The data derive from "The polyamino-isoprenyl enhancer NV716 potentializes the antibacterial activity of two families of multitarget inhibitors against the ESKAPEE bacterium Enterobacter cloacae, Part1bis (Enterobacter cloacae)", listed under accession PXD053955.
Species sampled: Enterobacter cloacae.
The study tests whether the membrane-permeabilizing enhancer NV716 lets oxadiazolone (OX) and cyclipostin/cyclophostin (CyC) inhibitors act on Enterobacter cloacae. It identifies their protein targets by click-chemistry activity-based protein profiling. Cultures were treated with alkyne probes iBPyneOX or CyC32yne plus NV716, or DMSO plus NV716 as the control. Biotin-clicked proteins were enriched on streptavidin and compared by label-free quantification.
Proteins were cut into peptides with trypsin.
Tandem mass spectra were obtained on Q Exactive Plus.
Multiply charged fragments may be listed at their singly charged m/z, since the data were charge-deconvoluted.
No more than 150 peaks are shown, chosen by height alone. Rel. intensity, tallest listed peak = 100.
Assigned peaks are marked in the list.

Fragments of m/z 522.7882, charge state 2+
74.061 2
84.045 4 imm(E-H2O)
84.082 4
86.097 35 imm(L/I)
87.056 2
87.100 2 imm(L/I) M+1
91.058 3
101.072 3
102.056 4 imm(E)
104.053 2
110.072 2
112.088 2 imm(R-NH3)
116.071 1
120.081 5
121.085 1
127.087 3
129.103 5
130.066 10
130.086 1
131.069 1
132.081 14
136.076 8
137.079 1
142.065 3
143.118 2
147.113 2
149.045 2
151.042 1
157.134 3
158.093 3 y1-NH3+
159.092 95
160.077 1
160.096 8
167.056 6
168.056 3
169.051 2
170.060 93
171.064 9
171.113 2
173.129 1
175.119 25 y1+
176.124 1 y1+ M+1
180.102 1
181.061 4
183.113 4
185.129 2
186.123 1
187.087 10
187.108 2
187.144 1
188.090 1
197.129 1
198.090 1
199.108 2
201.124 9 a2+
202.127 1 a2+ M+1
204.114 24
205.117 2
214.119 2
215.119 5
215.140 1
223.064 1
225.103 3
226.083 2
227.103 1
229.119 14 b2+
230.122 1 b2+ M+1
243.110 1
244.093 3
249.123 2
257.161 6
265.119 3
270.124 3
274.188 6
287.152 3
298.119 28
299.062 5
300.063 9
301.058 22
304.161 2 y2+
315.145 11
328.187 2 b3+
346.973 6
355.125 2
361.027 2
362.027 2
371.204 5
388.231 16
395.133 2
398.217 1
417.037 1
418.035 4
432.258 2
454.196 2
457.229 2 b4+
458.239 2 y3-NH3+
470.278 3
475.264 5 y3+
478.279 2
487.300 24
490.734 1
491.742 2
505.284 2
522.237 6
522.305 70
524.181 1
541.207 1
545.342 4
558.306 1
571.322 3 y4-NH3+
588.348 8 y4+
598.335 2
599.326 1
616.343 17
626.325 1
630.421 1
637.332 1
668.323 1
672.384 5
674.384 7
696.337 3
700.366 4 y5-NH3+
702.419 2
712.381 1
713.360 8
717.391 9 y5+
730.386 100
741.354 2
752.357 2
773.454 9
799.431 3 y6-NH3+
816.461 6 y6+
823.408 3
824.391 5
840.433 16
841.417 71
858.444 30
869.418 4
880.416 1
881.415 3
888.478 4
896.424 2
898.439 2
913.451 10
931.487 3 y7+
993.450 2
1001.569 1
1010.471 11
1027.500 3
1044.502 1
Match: LDVEIK[Carbamyl]ER
Confidence in the match: tentative
Observed mass: 1043.562 Da